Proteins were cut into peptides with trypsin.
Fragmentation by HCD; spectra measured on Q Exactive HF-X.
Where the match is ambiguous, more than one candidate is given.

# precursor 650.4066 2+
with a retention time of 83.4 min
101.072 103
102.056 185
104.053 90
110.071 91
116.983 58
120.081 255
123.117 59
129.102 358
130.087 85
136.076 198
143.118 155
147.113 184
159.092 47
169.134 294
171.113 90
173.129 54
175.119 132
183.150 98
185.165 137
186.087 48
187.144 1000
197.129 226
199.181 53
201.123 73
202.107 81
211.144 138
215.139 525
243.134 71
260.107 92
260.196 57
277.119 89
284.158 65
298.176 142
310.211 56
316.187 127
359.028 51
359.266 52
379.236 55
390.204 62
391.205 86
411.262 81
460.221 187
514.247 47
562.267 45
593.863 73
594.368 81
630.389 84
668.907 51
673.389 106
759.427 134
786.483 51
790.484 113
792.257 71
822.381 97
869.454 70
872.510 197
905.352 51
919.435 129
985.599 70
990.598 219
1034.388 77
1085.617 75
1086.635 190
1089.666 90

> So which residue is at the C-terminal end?
Lysine, i.e. K.

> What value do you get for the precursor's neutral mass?
Subtract 1.00728 from the m/z and multiply the result by 2: 1298.799 Da.

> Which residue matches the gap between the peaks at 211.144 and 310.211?
The difference is 99.067, which corresponds to valine (V), residue mass 99.068.

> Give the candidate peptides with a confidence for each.
IPVSIFLVNGIK [0.99]

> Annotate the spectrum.
y1 147.113
y2 260.196
y7 790.484
y9 990.598
y10 1089.666
y11^2 593.863
b2 211.144
b3 310.211
y1-H2O 129.102
y1-NH3 130.087
b4-H2O 379.236
a2 183.150
Imm-F 120.081
y11^2 M+1 594.368
Likely interfering peptide: TLTLLEAAELVK [z=2] - b2 215.139, b3 316.187, y3 359.266, y7 759.427, y8 872.510, y9 985.599, y10 1086.635